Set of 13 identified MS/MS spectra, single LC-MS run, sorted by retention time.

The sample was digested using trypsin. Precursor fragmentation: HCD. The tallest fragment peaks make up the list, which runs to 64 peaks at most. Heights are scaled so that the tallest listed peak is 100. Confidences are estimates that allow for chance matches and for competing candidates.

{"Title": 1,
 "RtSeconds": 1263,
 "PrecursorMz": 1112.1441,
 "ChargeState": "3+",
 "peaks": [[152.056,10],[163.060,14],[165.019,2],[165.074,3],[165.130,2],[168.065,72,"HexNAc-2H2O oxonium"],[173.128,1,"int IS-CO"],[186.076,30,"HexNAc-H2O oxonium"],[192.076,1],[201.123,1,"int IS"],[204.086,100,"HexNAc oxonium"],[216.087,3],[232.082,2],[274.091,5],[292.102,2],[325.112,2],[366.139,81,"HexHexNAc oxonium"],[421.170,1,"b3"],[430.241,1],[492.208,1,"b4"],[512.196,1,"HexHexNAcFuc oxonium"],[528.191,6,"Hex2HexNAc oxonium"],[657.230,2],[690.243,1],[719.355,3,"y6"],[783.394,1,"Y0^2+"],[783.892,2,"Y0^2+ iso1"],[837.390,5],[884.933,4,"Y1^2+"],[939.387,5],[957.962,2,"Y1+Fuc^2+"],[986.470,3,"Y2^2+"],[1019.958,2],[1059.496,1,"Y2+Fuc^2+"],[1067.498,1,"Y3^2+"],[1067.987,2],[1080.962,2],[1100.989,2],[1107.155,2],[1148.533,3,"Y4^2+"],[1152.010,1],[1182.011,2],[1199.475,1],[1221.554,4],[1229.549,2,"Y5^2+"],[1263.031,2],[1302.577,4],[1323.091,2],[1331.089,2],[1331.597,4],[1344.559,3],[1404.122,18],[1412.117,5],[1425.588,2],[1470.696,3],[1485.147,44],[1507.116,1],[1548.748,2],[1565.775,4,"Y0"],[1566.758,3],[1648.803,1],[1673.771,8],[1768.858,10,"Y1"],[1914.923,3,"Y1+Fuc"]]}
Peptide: YEQAKNISQDLEK with an N-glycan of about 1769 Da, composition not settled (confidence 90%)

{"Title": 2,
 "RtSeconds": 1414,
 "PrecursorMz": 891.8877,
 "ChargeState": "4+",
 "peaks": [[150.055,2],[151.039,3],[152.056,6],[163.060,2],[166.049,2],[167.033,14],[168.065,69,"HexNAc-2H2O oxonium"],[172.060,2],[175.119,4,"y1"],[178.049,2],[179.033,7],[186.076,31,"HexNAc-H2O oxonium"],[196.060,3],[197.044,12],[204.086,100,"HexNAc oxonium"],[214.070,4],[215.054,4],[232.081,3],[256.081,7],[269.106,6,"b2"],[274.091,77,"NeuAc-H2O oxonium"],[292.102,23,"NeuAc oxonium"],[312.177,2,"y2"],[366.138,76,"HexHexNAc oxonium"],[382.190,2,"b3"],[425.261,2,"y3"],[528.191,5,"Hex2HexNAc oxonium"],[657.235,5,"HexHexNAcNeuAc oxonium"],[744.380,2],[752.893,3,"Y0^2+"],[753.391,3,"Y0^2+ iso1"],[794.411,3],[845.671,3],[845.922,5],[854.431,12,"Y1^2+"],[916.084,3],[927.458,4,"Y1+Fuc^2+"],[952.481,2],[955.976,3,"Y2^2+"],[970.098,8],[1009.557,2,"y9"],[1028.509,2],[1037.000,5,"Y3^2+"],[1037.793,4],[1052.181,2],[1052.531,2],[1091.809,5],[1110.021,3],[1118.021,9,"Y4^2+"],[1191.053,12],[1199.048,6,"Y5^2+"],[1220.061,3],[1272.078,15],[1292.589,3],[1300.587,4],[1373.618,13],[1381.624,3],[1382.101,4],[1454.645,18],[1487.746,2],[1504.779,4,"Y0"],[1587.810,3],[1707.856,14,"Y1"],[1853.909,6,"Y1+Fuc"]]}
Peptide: MHLN(+2059.73)GSNVQVLHR (confidence 90%)
Bonds covered: 6 of 12
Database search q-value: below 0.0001

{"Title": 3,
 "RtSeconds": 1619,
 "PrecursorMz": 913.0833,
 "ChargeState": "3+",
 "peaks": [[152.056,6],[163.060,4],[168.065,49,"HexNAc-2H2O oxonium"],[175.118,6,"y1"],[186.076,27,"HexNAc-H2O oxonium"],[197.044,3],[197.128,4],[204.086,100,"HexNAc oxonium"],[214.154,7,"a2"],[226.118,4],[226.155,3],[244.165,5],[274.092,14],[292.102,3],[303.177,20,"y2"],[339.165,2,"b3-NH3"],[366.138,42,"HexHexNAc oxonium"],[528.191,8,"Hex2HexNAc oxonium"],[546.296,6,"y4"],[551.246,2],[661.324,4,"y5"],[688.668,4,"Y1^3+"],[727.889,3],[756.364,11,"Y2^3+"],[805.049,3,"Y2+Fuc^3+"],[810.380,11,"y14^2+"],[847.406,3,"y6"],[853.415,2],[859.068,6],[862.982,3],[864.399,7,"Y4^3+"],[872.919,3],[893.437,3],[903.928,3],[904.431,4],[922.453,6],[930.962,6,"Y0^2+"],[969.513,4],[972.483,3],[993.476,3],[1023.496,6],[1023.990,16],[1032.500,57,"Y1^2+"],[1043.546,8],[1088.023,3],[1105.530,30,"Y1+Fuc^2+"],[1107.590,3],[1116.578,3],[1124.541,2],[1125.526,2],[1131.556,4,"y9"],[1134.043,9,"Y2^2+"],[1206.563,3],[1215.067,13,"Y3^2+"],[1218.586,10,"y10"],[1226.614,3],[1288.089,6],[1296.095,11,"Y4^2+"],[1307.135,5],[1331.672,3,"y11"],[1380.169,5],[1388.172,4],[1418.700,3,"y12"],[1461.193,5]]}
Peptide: QINSSISGNLWDKDQR with an N-glycan of about 876 Da, composition not settled (confidence 90%)

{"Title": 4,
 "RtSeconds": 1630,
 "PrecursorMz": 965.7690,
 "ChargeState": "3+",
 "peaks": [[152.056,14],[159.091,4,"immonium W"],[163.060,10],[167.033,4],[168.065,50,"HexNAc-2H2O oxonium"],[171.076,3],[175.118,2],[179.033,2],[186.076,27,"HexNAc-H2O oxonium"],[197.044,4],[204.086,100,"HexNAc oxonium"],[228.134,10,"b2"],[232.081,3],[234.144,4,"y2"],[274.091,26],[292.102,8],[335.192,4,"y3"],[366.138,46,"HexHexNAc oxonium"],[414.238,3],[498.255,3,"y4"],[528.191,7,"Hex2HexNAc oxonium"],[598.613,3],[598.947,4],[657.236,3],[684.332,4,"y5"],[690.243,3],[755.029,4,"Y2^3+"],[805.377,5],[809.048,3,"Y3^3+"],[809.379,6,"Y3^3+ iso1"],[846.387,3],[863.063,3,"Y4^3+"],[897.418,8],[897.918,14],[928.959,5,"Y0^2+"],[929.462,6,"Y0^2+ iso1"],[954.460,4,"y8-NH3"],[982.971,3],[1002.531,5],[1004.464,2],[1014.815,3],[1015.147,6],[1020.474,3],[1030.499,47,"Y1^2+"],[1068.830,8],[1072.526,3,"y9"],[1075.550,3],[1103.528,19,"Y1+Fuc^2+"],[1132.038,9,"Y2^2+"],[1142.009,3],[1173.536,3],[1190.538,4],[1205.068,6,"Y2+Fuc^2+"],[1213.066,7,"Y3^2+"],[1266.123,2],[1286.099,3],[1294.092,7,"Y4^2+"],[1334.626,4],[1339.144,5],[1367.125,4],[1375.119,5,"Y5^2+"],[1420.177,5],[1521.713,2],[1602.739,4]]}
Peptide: VQWEKNTTSVWYTSK, glycosylated (about 1038 Da of glycan, composition uncertain) (confidence 90%)

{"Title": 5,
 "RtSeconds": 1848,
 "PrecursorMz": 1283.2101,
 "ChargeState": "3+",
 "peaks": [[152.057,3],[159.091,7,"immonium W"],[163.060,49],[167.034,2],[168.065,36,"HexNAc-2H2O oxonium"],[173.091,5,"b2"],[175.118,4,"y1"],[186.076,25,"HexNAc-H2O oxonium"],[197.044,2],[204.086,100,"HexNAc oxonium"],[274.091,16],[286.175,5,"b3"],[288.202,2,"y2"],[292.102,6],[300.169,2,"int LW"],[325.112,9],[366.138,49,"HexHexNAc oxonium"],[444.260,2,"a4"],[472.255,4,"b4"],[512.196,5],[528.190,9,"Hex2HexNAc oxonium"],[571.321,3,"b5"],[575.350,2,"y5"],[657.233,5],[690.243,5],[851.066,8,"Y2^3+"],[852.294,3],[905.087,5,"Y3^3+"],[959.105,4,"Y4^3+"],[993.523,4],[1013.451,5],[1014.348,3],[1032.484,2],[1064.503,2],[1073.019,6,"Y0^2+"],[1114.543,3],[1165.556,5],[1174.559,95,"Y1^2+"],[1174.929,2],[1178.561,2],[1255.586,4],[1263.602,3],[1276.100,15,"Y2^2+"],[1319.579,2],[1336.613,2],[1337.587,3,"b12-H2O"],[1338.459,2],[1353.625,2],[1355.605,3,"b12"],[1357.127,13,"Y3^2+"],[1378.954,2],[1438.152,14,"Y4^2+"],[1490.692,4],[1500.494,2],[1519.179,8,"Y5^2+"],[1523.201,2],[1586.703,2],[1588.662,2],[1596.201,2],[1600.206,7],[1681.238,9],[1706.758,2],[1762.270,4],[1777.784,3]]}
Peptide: TALWVATDHNMDNTSTVLR with an N-glycan of about 1703 Da, composition not settled (confidence 90%)

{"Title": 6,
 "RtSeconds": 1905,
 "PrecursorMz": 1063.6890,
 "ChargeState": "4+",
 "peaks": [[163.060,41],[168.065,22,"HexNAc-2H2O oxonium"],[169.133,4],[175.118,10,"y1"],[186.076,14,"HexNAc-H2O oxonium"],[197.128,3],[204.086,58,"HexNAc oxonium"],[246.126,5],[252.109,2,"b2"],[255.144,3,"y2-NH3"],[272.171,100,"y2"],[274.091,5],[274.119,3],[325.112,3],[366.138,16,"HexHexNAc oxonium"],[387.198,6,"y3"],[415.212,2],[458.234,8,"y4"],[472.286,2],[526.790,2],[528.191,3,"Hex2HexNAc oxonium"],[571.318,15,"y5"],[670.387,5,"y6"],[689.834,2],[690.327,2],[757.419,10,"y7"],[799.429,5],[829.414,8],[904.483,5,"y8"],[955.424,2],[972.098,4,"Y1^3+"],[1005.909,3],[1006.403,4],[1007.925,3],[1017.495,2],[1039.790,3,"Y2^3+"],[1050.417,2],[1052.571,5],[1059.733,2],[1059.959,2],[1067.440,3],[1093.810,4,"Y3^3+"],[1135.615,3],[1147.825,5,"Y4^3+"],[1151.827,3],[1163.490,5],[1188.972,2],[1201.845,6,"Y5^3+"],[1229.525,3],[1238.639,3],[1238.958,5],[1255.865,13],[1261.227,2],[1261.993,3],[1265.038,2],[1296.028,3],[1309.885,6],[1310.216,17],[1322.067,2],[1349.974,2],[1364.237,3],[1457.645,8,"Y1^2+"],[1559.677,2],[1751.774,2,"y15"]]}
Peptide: HNNDTQHIWESDSNEFSVIADPR plus an N-glycan near 1541 Da; its composition is open (confidence 90%)

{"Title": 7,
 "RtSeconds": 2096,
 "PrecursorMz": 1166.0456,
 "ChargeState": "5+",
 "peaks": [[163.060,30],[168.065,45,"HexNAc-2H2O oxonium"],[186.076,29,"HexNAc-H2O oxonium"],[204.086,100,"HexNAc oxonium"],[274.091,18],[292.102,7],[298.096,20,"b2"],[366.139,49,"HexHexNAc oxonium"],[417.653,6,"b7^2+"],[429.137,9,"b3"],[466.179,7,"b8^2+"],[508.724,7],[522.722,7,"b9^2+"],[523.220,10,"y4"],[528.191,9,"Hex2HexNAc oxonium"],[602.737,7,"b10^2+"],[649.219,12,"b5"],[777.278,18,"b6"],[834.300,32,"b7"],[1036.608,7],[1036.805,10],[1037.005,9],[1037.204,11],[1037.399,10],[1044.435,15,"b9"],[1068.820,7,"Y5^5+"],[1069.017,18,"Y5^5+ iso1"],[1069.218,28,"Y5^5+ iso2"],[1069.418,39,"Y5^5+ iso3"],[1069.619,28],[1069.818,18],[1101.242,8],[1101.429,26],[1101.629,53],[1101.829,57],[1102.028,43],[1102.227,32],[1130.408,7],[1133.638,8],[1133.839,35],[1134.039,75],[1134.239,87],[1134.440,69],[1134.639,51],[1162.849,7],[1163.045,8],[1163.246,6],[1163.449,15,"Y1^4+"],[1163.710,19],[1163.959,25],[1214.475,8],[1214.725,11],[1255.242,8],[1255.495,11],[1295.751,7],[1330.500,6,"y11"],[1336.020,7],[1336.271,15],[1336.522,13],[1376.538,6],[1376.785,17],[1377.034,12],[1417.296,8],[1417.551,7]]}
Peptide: C(+57.02)HMGYQGPLC(+57.02)TDC(+57.02)MDGYFSSLRNETHSIC(+57.02)TAC(+57.02)DESC(+57.02)K carrying about 1378 Da of N-glycan of unsettled composition (confidence 90%)

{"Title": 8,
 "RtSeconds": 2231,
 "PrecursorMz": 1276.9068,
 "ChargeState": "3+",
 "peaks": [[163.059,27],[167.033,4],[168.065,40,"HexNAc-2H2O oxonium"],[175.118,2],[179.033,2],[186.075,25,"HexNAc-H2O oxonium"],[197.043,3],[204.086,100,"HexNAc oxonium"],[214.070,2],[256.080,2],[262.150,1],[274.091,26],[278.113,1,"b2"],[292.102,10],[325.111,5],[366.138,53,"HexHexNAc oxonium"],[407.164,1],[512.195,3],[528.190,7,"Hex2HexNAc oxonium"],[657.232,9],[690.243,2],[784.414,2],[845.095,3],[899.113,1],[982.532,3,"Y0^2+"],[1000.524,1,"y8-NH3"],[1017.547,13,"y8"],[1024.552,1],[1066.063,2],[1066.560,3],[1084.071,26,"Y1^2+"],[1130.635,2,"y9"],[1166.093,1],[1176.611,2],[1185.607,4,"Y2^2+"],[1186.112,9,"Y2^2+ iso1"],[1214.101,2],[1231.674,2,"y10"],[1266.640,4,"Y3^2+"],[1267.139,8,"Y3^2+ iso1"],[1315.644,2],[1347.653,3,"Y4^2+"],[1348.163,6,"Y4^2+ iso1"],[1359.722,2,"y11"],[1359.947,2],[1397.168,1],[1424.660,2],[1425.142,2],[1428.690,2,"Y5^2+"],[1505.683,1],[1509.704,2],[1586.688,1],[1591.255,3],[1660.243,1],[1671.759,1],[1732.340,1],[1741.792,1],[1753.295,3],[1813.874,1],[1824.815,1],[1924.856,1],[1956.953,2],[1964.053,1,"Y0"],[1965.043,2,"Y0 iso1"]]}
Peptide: NYTLLQTIPPFERPFK, glycosylated (about 1865 Da of glycan, composition uncertain) (confidence 90%)

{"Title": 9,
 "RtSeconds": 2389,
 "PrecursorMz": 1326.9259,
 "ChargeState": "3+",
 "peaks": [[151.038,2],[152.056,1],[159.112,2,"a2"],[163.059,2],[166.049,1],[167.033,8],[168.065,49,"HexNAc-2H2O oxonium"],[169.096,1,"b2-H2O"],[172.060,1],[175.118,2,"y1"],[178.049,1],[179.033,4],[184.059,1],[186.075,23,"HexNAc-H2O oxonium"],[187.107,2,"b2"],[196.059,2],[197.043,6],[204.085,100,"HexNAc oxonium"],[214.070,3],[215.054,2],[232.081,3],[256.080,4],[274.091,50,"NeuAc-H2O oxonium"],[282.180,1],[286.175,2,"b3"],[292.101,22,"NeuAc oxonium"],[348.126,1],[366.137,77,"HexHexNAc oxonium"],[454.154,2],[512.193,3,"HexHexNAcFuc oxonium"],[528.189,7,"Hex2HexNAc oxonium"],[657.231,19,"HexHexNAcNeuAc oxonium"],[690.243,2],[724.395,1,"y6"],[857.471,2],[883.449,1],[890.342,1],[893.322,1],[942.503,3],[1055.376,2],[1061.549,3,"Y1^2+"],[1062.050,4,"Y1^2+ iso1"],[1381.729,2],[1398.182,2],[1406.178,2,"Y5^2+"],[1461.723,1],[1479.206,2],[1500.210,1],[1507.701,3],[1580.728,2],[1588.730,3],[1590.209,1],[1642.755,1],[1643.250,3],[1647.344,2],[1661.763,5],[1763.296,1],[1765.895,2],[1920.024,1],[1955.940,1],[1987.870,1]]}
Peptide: SVVAPATDGGLN(+2059.73)LTSTFLR (confidence 90%)
Bonds covered: 4 of 18
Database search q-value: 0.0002

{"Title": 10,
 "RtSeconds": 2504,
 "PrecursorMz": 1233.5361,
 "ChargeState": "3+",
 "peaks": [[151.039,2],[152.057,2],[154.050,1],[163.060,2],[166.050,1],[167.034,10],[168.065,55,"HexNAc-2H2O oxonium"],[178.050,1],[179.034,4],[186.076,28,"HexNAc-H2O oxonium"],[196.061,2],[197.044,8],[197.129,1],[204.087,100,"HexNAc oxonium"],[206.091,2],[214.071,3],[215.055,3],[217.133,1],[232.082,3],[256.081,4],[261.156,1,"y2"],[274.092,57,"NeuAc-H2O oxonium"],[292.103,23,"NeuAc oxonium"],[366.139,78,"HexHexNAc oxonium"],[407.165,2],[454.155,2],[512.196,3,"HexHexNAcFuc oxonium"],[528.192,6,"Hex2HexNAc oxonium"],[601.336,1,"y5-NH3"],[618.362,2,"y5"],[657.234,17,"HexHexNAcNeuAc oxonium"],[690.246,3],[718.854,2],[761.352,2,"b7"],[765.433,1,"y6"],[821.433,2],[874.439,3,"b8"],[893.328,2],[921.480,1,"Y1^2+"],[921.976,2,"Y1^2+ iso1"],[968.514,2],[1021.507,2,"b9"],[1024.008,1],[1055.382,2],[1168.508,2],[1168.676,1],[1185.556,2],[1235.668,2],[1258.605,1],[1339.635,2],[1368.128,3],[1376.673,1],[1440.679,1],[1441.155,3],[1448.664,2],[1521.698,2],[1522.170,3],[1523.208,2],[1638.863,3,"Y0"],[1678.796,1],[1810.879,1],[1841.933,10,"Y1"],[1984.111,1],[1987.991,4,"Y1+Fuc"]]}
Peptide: MTQESALIFPFLN(+2059.73)K (confidence 90%)
Bonds covered: 4 of 13
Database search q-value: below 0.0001

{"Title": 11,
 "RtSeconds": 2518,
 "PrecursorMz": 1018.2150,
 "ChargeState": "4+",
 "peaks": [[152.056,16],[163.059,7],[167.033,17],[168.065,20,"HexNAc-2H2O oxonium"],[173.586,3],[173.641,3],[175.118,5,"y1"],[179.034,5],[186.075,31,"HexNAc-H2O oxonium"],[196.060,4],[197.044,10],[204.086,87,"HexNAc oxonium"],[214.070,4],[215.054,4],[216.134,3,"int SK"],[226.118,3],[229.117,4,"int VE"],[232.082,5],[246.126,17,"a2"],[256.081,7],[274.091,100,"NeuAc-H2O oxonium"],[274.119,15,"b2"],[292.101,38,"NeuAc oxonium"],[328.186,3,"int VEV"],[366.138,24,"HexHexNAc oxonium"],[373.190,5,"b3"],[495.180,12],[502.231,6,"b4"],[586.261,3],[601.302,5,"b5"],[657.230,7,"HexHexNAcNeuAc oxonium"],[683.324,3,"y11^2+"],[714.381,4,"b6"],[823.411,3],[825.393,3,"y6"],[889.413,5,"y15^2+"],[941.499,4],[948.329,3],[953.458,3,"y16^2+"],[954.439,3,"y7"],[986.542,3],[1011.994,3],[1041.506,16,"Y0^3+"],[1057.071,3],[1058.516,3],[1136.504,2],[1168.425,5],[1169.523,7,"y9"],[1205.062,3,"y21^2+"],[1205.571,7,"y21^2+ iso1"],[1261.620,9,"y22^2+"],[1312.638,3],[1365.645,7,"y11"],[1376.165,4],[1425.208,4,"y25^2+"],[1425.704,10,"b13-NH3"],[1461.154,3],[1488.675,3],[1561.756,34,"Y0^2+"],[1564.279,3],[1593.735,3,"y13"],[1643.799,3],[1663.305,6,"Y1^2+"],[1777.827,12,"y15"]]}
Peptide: C(+57.02)IVEVISDTLSKPSPMPVSQEC(+57.02)FETLR + O-linked sugar of composition HexNAc1Hex1NeuAc2 (+947.323 Da) (site open) (confidence 90%)

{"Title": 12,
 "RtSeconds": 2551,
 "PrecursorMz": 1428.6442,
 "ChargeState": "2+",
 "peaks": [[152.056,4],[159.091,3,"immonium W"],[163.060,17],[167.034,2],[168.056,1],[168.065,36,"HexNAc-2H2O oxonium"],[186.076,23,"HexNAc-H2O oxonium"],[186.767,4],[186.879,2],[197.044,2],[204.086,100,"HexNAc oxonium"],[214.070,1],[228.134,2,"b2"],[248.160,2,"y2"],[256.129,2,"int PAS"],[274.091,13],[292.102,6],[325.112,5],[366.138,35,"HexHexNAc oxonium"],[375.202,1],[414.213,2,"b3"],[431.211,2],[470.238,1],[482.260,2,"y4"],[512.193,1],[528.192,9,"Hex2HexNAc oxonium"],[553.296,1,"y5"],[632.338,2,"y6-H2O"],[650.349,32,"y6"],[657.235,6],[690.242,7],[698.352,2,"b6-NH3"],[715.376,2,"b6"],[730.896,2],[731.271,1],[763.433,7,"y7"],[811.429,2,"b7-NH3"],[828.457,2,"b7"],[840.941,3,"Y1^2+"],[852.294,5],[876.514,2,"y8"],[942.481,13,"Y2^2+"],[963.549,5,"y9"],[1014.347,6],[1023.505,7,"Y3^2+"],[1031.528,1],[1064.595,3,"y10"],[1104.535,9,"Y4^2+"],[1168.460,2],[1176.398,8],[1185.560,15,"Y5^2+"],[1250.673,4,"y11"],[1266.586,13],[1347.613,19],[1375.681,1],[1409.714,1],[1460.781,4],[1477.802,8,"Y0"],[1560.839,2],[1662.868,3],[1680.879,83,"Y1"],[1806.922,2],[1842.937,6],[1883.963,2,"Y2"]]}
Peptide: LNWTSLLPASFTK with an N-glycan of about 1378 Da, composition not settled (confidence 90%)

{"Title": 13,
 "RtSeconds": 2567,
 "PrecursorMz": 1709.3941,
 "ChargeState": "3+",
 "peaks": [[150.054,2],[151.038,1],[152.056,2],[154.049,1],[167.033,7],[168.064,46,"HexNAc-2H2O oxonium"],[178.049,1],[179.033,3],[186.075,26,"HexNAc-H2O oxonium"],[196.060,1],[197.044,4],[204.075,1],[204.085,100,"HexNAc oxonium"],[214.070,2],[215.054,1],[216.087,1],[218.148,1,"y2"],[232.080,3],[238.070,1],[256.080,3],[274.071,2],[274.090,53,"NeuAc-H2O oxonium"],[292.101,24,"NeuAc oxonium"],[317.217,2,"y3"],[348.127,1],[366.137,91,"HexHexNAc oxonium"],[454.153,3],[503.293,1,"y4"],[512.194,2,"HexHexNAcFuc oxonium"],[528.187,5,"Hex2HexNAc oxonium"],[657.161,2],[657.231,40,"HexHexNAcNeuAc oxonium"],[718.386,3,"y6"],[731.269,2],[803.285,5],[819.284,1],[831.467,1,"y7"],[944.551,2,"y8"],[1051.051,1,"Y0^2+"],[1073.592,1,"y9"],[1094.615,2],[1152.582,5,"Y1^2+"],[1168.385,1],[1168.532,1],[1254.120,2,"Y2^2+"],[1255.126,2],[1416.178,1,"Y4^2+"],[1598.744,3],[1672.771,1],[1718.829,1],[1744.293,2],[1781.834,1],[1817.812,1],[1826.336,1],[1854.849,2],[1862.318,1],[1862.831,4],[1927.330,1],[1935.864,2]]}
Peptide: VLSNNSDANLELINTWVAK with an N-glycan of about 3024 Da, composition not settled, taking the precursor as the M+1 isotope peak (confidence 90%)